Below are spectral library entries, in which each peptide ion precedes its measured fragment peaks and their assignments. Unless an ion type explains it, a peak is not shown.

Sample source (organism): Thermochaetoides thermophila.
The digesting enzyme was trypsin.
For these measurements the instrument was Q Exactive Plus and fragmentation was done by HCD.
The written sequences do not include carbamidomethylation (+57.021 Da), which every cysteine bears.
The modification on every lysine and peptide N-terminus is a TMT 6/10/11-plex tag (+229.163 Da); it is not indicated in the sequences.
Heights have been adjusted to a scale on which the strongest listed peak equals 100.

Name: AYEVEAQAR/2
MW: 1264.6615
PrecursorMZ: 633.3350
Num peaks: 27
102.055 15 immonium E
158.092 21 y1-NH3
175.119 78 y1
229.129 23 y2-NH3
230.170 99 whole tag
246.156 11 y2
273.212 32 a1
301.207 60 b1
329.145 9 internal EAQ
429.197 97 internal EVEA
436.275 10 a2
445.251 84 y4
464.270 27 b2
565.318 11 a3
574.294 14 y5
593.313 89 b3
624.332 17 prec-H2O 2+
664.386 10 a4
673.362 45 y6
692.381 66 b4
793.430 12 a5
802.405 28 y7
821.422 100 b5
892.462 51 b6
965.469 56 y8
1020.520 32 b7
1091.551 15 b8
Confidence in the match: 0.99